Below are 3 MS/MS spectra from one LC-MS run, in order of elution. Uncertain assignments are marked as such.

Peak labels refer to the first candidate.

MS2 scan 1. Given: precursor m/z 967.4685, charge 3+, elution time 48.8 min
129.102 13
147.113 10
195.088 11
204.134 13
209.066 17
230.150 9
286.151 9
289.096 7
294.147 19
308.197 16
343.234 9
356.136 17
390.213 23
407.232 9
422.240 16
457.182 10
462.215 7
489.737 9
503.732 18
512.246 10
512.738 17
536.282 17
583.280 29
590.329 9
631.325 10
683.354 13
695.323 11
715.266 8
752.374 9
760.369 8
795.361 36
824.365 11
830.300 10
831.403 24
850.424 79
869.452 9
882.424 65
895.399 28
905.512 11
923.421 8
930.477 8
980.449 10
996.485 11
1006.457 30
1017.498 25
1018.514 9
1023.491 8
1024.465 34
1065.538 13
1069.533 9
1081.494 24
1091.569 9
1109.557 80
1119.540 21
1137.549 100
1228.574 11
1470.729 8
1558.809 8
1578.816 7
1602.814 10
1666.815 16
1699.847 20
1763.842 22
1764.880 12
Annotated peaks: 147.11: y1 +K | 294.15: y2 +M[Oxidation] | 407.23: y3 +L | 695.32: y5 +C[Carbamidomethyl]Q | 824.37: y6 +E | 895.40: y7 +A | 1081.49: y9 +SV | 1228.57: y10 +F | 1763.84: y15 | 882.42: y15++ | 286.15: b2 +ER | 512.25: b4 +PE | 583.28: b5 +A | 795.36: b7 +PD | 923.42: b8 +Q | 462.22: b8++ | 1024.47: b9 +T | 512.74: b9++ | 1137.55: b10 +L | 129.10: y1-H2O | 230.15: y2-CH4SO | 343.23: y3-CH4SO | 631.33: y5-CH4SO | 760.37: y6-CH4SO | 831.40: y7-CH4SO | 1017.50: y9-CH4SO | 1699.85: y15-CH4SO | 850.42: y15-CH4SO++ | 1006.46: b9-H2O | 503.73: b9-H2O++ | 1119.54: b10-H2O | 1109.56: a10 | 289.10: internal-C[Carbamidomethyl]Q | 308.20: internal-LPP | 422.24: internal-PPLN | 536.28: internal-PPLNN | 683.35: internal-PPLNNF
Suggested sequence: ERPEAPDQTLPPLNNFSVAEC[Carbamidomethyl]QLM[Oxidation]K
Probability correct: 0.99

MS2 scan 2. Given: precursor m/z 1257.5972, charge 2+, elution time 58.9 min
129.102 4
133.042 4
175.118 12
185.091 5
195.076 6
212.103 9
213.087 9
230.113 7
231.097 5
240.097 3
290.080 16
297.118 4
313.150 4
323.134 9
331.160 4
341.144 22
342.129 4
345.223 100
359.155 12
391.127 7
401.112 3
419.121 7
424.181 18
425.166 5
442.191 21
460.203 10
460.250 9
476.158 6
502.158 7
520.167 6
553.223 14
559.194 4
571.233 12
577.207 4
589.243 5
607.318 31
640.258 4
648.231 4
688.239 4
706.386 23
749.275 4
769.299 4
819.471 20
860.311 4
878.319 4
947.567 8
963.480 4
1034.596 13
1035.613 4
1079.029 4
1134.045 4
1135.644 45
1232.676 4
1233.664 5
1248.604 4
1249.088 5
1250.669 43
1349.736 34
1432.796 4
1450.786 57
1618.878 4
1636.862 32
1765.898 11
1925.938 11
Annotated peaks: 175.12: y1 +R | 345.22: y3 +GL | 460.25: y4 +D | 607.32: y5 +F | 706.39: y6 +V | 819.47: y7 +L | 947.57: y8 +K | 1034.60: y9 +S | 1135.64: y10 +T | 1250.67: y11 +D | 1349.74: y12 +V | 1450.79: y13 +T | 1636.86: y14 +W | 1765.90: y15 +E | 1925.94: y16 +C[Carbamidomethyl] | 963.48: y16++ | 231.10: b2 +ET | 359.16: b3 +Q | 460.20: b4 +T | 589.24: b5 +E | 749.28: b6 +C[Carbamidomethyl] | 878.32: b7 +E | 213.09: b2-H2O | 341.14: b3-H2O | 342.13: b3-NH3 | 442.19: b4-H2O | 571.23: b5-H2O | 860.31: b7-H2O | 331.16: a3 | 1249.09: parent-NH3++ | 212.10: internal-TQ-H2O | 230.11: internal-TQ | 290.08: internal-EC[Carbamidomethyl] | 391.13: internal-TEC[Carbamidomethyl] | 401.11: internal-EC[Carbamidomethyl]E-H2O | 419.12: internal-EC[Carbamidomethyl]E | 476.16: internal-C[Carbamidomethyl]EW | 520.17: internal-TEC[Carbamidomethyl]E | 577.21: internal-C[Carbamidomethyl]EWT | 133.04: C(cam) immonium
Suggested sequence: ETQTEC[Carbamidomethyl]EWTVDTSKLVFDGLR
Probability correct: 0.99

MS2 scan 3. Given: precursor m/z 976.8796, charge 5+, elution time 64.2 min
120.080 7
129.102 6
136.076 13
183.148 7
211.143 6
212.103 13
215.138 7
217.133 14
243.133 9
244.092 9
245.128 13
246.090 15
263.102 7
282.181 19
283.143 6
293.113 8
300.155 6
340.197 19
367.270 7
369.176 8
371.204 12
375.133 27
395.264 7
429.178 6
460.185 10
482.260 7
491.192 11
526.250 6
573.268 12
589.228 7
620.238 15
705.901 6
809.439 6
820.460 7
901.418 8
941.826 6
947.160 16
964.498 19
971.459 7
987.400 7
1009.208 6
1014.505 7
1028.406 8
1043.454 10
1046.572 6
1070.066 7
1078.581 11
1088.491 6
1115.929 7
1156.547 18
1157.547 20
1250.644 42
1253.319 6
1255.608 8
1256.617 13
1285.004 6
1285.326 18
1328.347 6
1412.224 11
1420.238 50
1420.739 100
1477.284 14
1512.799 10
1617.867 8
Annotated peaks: 705.90: y11++ | 1070.07: y17++ | 1250.64: y20++ +PYT | 1420.24: y23++ +PNK | 947.16: y23+++ | 1078.58: y27+++ | 246.09: b2 +MN | 375.13: b3 +E | 589.23: b5 +VD | 1028.41: b8 +FYE | 282.18: internal-PIA | 340.20: internal-PNK | 395.26: internal-PIAI | 491.19: internal-PFMD | 620.24: internal-PFMDE | 120.08: F immonium | 136.08: Y immonium | 1420.74: y23++ iso1
Suggested sequence: MNEVDFYEPFMDEPIAIPNKPYTEEELVEFVKEHQRPTLR
Probability correct: 0.60
Alternatives: something else 0.40

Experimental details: organism=Homo sapiens. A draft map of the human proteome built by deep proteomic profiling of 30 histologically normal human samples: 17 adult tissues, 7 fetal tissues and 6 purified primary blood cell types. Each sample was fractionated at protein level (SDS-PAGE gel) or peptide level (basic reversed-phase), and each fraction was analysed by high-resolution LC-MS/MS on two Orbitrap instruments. Sample conditions: clinical group: histologically normal; time: fetal; material: heart; extract: basic reversed-phase peptide fractionation; method: basic reversed-phase fractionation, LTQ Orbitrap Elite; fraction: 07. The protease used was trypsin. Spectra were acquired by HCD fragmentation.